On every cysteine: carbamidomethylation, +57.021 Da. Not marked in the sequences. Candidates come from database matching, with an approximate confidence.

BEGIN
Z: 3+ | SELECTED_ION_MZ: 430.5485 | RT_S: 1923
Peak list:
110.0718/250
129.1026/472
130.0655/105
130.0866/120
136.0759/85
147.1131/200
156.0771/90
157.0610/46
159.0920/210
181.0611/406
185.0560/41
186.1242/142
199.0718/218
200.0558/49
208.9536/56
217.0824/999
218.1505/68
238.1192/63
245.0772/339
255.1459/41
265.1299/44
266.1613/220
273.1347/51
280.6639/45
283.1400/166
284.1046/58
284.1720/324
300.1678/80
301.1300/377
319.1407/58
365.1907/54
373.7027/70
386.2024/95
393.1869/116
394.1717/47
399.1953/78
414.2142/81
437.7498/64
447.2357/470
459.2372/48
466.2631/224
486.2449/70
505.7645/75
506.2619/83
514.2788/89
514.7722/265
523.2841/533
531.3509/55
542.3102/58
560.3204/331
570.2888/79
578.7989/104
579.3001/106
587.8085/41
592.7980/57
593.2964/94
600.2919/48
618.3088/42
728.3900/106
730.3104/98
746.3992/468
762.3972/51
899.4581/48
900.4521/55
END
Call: DENGKWLYHK
ID confidence: high
Also possible: none in contention
PTMs: none
Elemental formula: C59H84N16O17
Calculated monoisotopic mass: 1288.6200 Da
Explained intensity: 72%
Source protein: Aldo-keto reductase family 1 member D1 (AKR1D1, P51857)
Precursor neutral mass: 1288.624 Da
Stretches of unproven order: none
Identified fragments: 110.0718 -> immonium H | 129.1026 -> y1-H2O | 130.0866 -> y1-NH3 | 136.0759 -> immonium Y | 147.1131 -> y1 | 159.0920 -> immonium W | 186.1242 -> internal GK | 217.0824 -> a2 | 245.0772 -> b2 | 266.1613 -> y2-H2O | 273.1347 -> internal YH-CO | 280.6639 -> y4++ | 284.1720 -> y2 | 300.1678 -> internal NGK | 301.1300 -> internal YH | 365.1907 -> y5-NH3++ | 373.7027 -> y5++ | 414.2142 -> internal LYH | 437.7498 -> y6++ | 447.2357 -> y3 | 466.2631 -> y7++ | 486.2449 -> internal NGKW | 514.7722 -> y8-NH3++ | 523.2841 -> y8++ | 542.3102 -> y4-H2O | 560.3204 -> y4 | 578.7989 -> y9-H2O++ | 579.3001 -> y9-H2O++ isotope | 587.8085 -> y9++ | 600.2919 -> internal WLYH | 730.3104 -> b6 | 746.3992 -> y5

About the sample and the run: Source organism: Homo sapiens. Protein digestion was performed with trypsin. These are HCD spectra.